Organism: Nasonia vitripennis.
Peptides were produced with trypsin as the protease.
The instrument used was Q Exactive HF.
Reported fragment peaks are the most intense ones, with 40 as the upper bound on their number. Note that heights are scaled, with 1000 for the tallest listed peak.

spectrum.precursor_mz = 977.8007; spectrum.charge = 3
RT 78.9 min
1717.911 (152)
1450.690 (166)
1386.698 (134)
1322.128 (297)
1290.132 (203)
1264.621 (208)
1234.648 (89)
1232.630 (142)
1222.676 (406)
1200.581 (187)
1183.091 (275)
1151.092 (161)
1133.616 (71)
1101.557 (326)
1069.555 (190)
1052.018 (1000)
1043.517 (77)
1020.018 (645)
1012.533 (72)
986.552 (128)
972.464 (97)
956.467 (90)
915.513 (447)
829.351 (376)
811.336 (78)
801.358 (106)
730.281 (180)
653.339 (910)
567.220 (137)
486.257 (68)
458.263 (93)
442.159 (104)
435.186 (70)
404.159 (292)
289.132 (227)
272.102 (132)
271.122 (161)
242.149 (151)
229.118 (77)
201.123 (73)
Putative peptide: C[+57.0215]KDYYVPSALQLFSTSM[+15.9949]RDPAFYR - good
Calculated monoisotopic mass: 2930.3731 Da | Error: +2.4 ppm | Bonds covered: 6 of 23 | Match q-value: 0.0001 | Precursor neutral mass: 2930.380 Da
Fragment ions: 242.149: internal LQ | 271.122: b2-H2O | 272.102: b2-NH3 | 289.132: b2 | 404.159: b3 | 442.159: internal DYY | 567.220: b4 | 653.339: y5 | 730.281: b5 | 801.358: a6 | 811.336: b6-H2O | 829.351: b6 | 956.467: precursor-CH4SO³⁺ | 1020.018: y18-CH4SO²⁺ | 1043.517: y18-NH3²⁺ | 1052.018: y18²⁺ | 1069.555: y19-CH4SO²⁺ | 1101.557: y19²⁺ | 1151.092: y20-CH4SO²⁺ | 1183.091: y20²⁺ | 1264.621: y21²⁺ | 1290.132: y22-CH4SO²⁺ | 1322.128: y22²⁺